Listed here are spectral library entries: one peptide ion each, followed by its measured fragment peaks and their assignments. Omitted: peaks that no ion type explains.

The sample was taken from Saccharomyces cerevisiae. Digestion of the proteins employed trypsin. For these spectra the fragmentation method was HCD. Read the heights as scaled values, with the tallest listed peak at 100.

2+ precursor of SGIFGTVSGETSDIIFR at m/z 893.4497
mz=120.082 I=37 id=imm F
mz=175.120 I=7 id=y1
mz=201.125 I=6 id=int TV
mz=230.151 I=6 id=a3
mz=258.146 I=22 id=b3
mz=288.134 I=9 id=int FGT-H2O
mz=306.149 I=6 id=int FGT
mz=322.192 I=7 id=y2
mz=435.277 I=10 id=y3
mz=545.270 I=8 id=b6-H2O
mz=548.352 I=14 id=y4
mz=644.334 I=7 id=b7-H2O
mz=750.427 I=7 id=y6
mz=851.460 I=19 id=y7
mz=1037.539 I=29 id=y9
mz=1124.563 I=100 id=y10
mz=1223.635 I=29 id=y11
mz=1324.693 I=16 id=y12
mz=1381.702 I=25 id=y13
mz=1528.780 I=8 id=y14
Match probability: 90%

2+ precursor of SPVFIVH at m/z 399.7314
mz=110.072 I=31 id=imm H
mz=120.081 I=42 id=imm F
mz=156.077 I=100 id=y1
mz=157.098 I=51 id=a2
mz=169.134 I=36 id=int PV-CO
mz=185.092 I=29 id=b2
mz=197.129 I=13 id=int PV
mz=247.143 I=18 id=int VF
mz=255.146 I=37 id=y2
mz=261.160 I=15 id=int FI
mz=356.212 I=15 id=y6²⁺
mz=368.233 I=7 id=y3
mz=515.298 I=30 id=y4
mz=614.370 I=15 id=y5
Match probability: 99%